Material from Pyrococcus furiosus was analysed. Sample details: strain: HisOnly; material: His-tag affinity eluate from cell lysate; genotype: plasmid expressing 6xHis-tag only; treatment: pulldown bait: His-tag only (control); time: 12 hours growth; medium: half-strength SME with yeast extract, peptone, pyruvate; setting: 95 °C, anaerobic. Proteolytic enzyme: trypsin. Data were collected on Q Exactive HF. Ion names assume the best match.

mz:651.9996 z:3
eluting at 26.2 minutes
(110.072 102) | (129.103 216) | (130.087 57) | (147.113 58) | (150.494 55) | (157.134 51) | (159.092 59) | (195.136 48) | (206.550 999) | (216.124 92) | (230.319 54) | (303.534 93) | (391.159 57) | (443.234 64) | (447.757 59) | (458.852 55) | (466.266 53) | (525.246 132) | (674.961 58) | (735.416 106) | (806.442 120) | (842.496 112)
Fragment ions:
mz,ion
129.10,y1-H2O+
525.25,b9++
806.44,y8+
735.42,y7+
110.07,imm. H
443.23,b3+
159.09,imm. W
147.11,y1+
130.09,y1-NH3+
466.27,y4+
Sequence: KWQPDHAGEVAPTAATFK
Match confidence: 0.90
Chemical formula: C89H132N24O26
Calculated mass: 1952.9745 Da
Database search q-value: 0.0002
Protein: Solute-binding protein family 5 domain-containing protein (PF0190, Q8U499)
Position in protein: 112-129
Stretches of unproven order: K1-Q3, P4-E9, P12-A14, A15-F17